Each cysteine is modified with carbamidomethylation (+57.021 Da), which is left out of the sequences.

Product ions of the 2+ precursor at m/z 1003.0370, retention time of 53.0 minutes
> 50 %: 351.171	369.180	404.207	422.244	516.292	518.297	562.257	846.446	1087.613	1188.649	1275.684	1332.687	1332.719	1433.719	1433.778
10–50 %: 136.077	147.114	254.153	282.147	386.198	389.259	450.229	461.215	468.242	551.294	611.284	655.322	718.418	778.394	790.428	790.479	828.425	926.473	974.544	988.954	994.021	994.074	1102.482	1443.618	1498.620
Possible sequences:
  QLGSVSTGSTLQQSLELTR (prob. 0.99)
Mods: none | Elemental formula: C83H145N25O32 | Cleavages seen: 10 of 18 | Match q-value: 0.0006 | Organism: Mus musculus | Order not fixed by the main ion series: Q1-S4, V5-S6, S14-L15, L17-R19
Peak annotations: 1332.719 = y12, 1087.613 = y9, 518.297 = y4, 1188.649 = y10, 1275.684 = y11, 1433.778 = y13, 369.180 = b4-NH3, 389.259 = y3, 994.021 = precursor-H2O^2, 718.418 = y6, 282.147 = b3-NH3, 386.198 = b4, 974.544 = y8, 468.242 = b5-NH3

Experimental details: The specimen is from Mus musculus. Recorded for this sample: material: testis; genotype: PRSS37-EGFP knock-in heterozygous; extract: anti-GFP immunoprecipitation. Digest: trypsin. Data acquired on TripleTOF 5600.